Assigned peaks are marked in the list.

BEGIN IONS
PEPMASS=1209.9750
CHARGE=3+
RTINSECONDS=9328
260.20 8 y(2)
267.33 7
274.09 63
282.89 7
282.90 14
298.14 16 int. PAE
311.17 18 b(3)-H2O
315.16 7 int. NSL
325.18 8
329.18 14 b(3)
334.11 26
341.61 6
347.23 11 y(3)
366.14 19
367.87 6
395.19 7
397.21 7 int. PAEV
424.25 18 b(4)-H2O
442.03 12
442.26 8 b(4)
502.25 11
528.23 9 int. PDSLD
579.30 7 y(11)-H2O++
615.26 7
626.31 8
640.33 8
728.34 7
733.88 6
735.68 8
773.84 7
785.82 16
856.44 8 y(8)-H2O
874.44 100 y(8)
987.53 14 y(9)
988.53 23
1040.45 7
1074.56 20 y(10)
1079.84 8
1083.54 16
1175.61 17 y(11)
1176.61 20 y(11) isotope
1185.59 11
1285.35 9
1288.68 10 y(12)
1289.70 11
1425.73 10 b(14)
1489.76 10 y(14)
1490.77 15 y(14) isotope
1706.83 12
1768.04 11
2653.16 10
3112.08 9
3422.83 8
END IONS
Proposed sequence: LQSLPAEVGC[+57.0215]LSGLVTLALSENSLTSLPDSLDSLK
Certainty: 0.90
Other possibilities: none
PTMs: carbamidomethylation on C10
Share of listed intensity explained: 47%
Cleavages seen: 11 of 34
Residues whose order the peaks leave open: L1-S3, P5-L14, V15-E21, N22-S23, P28-D32, L34-K35

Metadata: Organism: Sparus aurata. Digest: trypsin. Tandem mass spectra were obtained on Q Exactive.